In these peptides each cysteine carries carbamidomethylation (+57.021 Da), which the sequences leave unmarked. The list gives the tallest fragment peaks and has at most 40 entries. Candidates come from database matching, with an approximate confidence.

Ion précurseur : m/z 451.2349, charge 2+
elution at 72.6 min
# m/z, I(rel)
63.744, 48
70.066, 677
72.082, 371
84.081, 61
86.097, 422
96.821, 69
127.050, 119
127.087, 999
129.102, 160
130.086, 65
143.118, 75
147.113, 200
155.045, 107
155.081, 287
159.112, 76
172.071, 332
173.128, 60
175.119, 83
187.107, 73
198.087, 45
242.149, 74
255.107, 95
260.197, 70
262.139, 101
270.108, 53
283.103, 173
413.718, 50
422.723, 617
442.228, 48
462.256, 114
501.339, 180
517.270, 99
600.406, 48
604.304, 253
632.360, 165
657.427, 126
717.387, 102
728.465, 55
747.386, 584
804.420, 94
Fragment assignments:
147.113	y1 +K
262.139	y2 +D
462.256	y4 +SL
632.360	y6 +GL
747.386	y7 +N(+0.98)
422.723	y8++ +P
155.081	b2 +GP
270.108	b3 +N(+0.98)
129.102	y1-H2O
130.086	y1-NH3
413.718	y8-H2O++
127.087	a2
442.228	p-H2O++
70.066	immonium P
84.081	immonium K-NH3
86.097	immonium L/I
Proposed peptides:
- GPN(+0.98)GLSLDK - firm
Modifications: deamidation on N3
Elemental formula: C38H64N10O15
Calculated mass: 900.4553 Da
Intensity explained: 62%
Backbone bonds with an ion: 6 of 8
Observed mass: 900.455 Da
Order not shown by the fragments: G4-L5, S6-L7

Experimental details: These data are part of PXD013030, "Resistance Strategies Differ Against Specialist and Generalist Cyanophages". Sample conditions: organism: Synechococcus; treatment: uninfected. Proteolysis was carried out with trypsin. Spectra were acquired by HCD fragmentation; the instrument was Q Exactive.